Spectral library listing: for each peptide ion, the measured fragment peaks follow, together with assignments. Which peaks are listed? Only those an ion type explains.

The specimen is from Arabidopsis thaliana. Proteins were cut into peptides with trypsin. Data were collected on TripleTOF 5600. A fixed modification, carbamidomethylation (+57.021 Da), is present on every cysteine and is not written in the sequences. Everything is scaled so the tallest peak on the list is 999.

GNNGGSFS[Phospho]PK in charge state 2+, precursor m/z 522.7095
[129.10, 196] = y1-H2O
[147.11, 143] = y1
[155.05, 160] = b2-NH3
[244.17, 837] = y2
[269.09, 223] = b3-NH3
[286.12, 206] = b3
[313.19, 474] = y3-H3PO4
[411.16, 339] = y3
[437.18, 170] = y8 2+
[460.26, 702] = y4-H3PO4
[473.73, 143] = prec-H3PO4 2+
[514.21, 196] = prec-NH3 2+
[547.28, 321] = y5-H3PO4
[558.23, 258] = y4
[604.31, 294] = y6-H3PO4
[661.33, 573] = y7-H3PO4
[702.29, 419] = y6
[741.30, 162] = y7-H2O
[759.31, 999] = y7
[775.37, 428] = y8-H3PO4
[856.33, 258] = y8-NH3
[873.35, 481] = y8
Match probability: 99%

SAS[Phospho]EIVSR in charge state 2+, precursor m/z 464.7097
[131.08, 358] = a2
[159.08, 141] = b2
[228.10, 130] = b3-H3PO4
[245.12, 163] = y2-NH3
[262.15, 369] = y2
[336.68, 206] = y6-H3PO4 2+
[357.14, 185] = b4-H3PO4
[361.22, 999] = y3
[415.73, 315] = prec-H3PO4 2+
[470.22, 98] = b5-H3PO4
[474.30, 934] = y4
[569.29, 130] = b6-H3PO4
[585.34, 217] = y5-H2O
[603.35, 337] = y5
[672.36, 753] = y6-H3PO4
[743.40, 98] = y7-H3PO4
[770.34, 500] = y6
Match probability: 99%

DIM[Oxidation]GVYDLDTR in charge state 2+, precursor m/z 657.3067
[276.17, 518] = y2
[304.13, 228] = M[Oxidation]GV internal
[433.17, 249] = b4
[504.28, 187] = y4
[782.37, 999] = y6
[938.46, 518] = y8
Match probability: 99%

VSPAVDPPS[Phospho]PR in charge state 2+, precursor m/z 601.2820
[169.10, 198] = b2-H2O
[175.12, 132] = y1
[256.13, 66] = SPA internal
[272.17, 299] = y2
[383.19, 396] = PAVD internal
[438.25, 165] = y4-H3PO4
[439.17, 132] = y3
[454.26, 99] = b5
[508.23, 528] = y9 2+
[535.30, 598] = y5-H3PO4
[633.27, 999] = y5
[650.32, 99] = y6-H3PO4
[748.31, 165] = y6
[847.39, 132] = y7
[918.42, 132] = y8
[1015.46, 99] = y9
Match probability: 99%